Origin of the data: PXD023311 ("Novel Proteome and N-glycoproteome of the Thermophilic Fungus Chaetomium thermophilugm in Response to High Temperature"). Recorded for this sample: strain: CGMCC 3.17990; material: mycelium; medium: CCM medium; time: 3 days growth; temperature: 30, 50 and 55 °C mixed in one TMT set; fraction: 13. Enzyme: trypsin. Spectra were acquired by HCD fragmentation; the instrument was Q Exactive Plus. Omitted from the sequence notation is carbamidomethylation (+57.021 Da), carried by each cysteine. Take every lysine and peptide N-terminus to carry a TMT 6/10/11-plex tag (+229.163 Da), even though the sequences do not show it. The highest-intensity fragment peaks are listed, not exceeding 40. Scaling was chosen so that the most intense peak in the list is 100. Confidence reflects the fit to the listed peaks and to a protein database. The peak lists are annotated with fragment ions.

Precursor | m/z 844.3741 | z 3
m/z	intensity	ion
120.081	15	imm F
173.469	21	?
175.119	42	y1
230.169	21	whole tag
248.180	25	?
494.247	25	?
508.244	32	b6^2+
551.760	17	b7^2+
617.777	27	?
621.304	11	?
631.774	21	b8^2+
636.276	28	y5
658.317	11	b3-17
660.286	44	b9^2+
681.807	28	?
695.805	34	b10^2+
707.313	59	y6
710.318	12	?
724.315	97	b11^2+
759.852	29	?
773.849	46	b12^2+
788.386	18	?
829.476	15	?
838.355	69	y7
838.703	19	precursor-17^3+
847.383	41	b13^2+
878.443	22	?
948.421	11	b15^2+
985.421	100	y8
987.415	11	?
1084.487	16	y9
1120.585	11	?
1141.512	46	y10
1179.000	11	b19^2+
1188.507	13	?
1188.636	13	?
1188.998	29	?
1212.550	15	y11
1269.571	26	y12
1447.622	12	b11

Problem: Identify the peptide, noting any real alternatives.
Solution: RECPNESCGAGVFMASMQDR - 0.99

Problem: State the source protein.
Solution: 40S ribosomal protein S27a-like protein (CTHT_0018840, G0S2X5, Chaetomium thermophilum), residues 119 to 138.

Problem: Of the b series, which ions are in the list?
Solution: b6, b7, b8, b9, b10, b11, b12, b13, b15 and b19.

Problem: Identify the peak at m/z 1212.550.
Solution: The peak at m/z 1212.550 is assigned to y11, which represents the last 11 residues (AGVFMASMQDR), charge 1+.

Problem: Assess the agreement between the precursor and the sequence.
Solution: A theoretical m/z of 844.3748 puts the error at -0.8 ppm.